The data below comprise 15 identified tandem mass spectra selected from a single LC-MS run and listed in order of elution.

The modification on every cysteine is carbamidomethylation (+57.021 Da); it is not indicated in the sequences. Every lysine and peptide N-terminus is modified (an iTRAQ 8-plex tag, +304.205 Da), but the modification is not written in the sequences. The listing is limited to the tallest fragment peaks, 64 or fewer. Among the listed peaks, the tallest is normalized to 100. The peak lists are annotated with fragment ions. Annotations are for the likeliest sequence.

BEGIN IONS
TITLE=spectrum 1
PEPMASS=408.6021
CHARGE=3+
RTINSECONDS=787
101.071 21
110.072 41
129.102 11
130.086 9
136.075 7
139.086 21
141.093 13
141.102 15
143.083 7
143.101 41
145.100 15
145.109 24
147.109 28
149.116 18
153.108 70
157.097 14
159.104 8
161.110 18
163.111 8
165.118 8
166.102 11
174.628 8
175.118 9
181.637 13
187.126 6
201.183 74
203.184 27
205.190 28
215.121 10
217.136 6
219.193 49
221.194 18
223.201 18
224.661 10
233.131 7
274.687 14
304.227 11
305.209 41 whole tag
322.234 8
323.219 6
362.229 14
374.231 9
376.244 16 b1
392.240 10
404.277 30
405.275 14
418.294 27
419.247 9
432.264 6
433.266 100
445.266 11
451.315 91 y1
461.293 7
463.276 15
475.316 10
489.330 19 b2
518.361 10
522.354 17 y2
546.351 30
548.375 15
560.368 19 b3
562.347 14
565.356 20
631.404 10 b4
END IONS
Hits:
- ALAAAAK (high)

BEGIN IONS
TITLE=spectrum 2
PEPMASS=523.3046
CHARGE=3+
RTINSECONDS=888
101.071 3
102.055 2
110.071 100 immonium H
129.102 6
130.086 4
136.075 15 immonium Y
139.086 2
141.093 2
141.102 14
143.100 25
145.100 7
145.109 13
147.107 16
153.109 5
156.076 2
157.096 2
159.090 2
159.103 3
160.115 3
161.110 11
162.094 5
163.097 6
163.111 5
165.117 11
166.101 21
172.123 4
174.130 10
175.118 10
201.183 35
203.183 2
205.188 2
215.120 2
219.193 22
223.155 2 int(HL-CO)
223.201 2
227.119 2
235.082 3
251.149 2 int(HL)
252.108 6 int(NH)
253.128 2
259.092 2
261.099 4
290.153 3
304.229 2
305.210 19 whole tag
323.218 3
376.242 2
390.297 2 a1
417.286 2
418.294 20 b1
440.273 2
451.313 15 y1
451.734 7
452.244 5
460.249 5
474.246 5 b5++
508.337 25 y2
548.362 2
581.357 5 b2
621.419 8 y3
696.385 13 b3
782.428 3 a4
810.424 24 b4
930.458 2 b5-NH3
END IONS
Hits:
- LYDNHLGK (very high)

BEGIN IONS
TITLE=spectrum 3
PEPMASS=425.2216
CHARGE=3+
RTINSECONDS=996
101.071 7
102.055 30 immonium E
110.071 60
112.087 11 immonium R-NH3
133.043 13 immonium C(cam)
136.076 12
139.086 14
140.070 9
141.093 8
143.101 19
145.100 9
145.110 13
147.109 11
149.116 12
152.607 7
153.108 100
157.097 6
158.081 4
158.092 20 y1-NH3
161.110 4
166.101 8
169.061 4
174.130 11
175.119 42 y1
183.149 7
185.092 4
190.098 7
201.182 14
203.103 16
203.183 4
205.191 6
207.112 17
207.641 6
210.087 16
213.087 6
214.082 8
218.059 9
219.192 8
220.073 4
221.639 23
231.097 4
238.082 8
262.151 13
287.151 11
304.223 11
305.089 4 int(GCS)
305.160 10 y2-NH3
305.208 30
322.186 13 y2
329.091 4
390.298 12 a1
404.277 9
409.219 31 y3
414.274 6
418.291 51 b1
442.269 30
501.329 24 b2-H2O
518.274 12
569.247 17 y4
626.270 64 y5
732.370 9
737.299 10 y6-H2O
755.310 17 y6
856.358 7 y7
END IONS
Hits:
- LTEGCSFR (very high)

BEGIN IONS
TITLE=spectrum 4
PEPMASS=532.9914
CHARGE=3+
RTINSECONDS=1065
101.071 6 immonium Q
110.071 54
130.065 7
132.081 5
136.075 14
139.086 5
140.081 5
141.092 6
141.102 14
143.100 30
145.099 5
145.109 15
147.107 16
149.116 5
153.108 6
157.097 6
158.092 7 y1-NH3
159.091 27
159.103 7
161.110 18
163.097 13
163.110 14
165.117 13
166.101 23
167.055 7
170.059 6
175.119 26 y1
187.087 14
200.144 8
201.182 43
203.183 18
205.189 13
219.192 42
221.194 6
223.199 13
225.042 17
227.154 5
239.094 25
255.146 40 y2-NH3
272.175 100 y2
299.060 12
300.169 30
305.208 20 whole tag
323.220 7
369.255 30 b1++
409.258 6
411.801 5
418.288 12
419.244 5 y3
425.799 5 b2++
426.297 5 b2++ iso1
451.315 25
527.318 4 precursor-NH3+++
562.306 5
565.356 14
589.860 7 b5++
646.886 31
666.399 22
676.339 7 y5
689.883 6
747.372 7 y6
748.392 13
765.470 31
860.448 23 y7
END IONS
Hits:
- KLAEQFPR (very high)

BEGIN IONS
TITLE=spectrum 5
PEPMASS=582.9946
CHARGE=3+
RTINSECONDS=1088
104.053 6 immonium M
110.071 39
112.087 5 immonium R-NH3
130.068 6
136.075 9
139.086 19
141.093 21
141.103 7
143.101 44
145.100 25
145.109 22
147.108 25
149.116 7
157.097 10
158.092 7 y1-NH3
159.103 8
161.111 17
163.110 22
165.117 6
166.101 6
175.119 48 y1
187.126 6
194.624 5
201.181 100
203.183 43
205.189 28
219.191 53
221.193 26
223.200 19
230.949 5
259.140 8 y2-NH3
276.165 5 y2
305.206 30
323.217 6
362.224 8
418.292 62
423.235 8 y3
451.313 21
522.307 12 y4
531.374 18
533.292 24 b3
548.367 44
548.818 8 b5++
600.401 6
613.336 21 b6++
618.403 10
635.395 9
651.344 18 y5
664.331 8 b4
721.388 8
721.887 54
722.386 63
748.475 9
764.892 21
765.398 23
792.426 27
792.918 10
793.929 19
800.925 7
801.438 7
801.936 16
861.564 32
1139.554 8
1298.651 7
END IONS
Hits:
- GGNMKEVFTR (high)

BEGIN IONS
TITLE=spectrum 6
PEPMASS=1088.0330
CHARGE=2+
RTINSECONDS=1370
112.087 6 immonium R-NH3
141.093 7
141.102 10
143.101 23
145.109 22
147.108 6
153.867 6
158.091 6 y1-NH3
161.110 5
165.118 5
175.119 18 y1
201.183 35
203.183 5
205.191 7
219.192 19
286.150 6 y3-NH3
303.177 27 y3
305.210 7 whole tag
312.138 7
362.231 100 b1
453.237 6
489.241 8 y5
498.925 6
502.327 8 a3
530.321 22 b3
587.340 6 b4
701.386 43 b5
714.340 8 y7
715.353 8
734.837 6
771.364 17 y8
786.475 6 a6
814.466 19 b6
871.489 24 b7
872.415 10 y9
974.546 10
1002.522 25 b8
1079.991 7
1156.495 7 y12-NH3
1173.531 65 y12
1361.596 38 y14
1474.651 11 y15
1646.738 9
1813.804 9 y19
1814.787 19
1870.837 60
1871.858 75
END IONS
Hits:
- GPAGNIGMPGM[Oxidation]TGPQGEAGR (high)

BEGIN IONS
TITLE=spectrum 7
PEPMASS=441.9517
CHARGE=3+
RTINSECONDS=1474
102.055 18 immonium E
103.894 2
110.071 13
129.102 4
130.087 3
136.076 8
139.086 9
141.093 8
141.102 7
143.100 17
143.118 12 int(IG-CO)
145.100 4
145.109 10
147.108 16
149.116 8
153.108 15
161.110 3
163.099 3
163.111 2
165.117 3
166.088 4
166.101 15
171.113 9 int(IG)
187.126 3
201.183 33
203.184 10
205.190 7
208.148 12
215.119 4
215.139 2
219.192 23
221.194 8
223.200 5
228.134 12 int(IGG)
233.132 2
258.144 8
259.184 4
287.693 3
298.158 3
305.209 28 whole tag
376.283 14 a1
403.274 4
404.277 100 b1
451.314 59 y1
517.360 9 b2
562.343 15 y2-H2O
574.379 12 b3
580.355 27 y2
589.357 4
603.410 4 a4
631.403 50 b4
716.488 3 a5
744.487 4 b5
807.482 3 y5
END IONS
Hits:
- VIGGLEK (very high)

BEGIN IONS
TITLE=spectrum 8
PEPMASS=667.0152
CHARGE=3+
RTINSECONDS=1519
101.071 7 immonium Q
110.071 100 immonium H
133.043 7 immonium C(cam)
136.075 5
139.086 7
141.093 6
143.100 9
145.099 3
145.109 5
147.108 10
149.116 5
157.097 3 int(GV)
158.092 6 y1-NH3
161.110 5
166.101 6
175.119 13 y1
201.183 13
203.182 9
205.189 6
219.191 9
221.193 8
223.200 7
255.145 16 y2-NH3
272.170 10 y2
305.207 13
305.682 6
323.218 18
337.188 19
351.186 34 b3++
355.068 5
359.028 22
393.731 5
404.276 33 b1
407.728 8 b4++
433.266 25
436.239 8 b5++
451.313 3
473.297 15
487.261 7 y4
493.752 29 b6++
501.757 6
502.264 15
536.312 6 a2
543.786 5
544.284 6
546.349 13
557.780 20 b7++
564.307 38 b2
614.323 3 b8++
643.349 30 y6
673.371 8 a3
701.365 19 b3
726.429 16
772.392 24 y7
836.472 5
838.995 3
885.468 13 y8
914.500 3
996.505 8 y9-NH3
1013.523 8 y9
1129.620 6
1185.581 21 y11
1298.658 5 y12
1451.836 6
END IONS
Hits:
- VCHLGDQLEGVNTPR (very high)

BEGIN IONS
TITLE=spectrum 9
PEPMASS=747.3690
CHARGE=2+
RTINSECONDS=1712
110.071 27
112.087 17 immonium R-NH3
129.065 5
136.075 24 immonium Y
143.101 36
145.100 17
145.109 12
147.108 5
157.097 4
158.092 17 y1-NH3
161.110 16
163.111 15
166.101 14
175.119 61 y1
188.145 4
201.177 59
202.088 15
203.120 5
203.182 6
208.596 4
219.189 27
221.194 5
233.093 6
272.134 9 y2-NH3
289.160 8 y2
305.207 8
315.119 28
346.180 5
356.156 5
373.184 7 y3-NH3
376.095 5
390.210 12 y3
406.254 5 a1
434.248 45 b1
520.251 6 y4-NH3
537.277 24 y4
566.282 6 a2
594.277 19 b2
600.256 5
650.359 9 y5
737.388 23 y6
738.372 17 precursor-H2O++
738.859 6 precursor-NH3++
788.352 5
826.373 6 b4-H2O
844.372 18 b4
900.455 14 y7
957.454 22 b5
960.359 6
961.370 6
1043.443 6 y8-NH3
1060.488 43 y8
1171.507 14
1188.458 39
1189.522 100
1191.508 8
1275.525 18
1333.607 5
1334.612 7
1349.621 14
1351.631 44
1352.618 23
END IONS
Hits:
- ECYSLFTNR (very high)

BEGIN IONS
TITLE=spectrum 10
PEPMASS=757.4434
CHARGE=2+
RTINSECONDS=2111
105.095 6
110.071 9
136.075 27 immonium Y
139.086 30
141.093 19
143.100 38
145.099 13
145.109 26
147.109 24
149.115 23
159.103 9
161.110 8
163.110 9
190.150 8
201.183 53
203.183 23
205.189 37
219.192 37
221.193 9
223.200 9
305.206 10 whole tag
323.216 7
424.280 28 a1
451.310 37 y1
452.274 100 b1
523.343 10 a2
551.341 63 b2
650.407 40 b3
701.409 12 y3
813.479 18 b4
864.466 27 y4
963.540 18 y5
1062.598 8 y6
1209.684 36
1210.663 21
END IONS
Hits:
- FVVYSYK (very high)

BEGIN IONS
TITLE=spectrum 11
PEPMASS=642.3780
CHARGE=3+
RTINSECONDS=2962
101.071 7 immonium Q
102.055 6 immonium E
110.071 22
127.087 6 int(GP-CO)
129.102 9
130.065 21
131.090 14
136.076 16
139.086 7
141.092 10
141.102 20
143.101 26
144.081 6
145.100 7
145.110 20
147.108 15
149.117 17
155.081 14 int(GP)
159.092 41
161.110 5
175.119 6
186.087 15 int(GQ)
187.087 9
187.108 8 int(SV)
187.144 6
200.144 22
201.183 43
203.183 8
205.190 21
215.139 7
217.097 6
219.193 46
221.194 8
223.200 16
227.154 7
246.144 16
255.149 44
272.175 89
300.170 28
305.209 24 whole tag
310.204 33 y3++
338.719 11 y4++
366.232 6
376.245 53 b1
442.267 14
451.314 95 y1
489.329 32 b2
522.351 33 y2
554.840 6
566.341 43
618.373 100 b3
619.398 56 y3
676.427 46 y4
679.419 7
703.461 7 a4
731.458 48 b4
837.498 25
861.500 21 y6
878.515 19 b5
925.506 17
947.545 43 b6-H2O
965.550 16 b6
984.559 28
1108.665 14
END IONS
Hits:
- AIELFSVGQGPAK (very high)

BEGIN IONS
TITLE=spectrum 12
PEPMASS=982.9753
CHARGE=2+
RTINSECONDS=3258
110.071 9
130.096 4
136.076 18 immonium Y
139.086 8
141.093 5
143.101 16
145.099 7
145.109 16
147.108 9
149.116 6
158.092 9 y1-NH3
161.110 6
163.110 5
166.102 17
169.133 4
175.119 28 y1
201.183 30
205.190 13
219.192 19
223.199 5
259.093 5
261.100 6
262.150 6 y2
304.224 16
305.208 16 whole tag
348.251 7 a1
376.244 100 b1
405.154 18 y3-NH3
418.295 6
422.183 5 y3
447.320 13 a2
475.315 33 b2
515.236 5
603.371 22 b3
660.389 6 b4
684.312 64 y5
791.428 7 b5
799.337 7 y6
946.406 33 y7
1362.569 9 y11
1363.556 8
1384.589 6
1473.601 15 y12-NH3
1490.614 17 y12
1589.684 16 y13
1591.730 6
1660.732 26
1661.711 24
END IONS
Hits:
- AVQGMLDFDYVCSR (very high)

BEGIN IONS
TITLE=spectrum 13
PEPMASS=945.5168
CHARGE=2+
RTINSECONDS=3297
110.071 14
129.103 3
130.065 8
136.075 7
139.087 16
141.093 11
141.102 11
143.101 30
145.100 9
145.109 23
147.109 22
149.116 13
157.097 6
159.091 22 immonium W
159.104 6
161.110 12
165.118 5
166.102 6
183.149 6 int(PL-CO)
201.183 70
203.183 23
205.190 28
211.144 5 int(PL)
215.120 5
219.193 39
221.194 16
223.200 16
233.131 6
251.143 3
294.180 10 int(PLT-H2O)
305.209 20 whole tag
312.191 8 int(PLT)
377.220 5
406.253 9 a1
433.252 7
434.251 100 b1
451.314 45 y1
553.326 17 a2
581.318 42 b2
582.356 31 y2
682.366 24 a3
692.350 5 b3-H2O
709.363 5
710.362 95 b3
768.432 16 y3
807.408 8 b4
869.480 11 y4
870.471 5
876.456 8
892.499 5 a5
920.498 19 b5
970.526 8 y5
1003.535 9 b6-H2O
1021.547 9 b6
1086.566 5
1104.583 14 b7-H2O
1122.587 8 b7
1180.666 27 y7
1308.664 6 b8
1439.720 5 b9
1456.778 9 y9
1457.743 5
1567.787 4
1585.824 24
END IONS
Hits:
- EFEPLTTWMK (very high)

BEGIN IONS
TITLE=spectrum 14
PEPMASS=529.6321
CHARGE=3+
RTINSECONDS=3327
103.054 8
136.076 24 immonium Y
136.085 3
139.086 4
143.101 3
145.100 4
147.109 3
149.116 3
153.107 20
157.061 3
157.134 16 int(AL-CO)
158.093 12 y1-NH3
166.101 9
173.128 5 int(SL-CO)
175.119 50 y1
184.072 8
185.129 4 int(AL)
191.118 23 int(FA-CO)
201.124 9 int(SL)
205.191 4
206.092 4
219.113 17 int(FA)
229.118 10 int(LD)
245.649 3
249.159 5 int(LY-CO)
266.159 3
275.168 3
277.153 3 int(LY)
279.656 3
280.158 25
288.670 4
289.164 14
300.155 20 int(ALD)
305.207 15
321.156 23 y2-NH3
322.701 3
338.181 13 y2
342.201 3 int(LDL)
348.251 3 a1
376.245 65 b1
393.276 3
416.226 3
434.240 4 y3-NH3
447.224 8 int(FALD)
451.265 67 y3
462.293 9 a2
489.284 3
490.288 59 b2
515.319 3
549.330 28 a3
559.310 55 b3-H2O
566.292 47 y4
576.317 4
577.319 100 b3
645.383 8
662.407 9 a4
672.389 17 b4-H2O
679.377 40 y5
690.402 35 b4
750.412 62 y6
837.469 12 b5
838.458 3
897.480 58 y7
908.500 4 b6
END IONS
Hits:
- ANSLFALDLYR (very high)

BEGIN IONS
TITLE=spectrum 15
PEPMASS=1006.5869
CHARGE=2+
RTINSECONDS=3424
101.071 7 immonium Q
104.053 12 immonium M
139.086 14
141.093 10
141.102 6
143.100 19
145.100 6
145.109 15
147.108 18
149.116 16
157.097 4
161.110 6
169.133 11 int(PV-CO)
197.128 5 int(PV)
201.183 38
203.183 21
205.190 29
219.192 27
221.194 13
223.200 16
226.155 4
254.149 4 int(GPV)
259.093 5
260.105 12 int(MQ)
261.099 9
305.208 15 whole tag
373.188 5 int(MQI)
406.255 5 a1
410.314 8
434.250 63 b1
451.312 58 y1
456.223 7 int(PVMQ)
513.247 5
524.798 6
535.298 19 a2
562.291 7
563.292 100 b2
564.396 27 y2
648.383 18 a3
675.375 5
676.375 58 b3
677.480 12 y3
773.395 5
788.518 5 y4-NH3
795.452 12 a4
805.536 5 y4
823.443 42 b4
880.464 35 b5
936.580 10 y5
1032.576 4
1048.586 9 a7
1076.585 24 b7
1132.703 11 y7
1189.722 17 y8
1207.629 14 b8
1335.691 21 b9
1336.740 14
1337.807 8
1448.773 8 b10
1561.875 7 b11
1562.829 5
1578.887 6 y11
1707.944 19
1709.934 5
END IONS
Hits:
- EEIFGPVMQILK (very high)

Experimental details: Digestion enzyme: trypsin. Instrument = Q Exactive.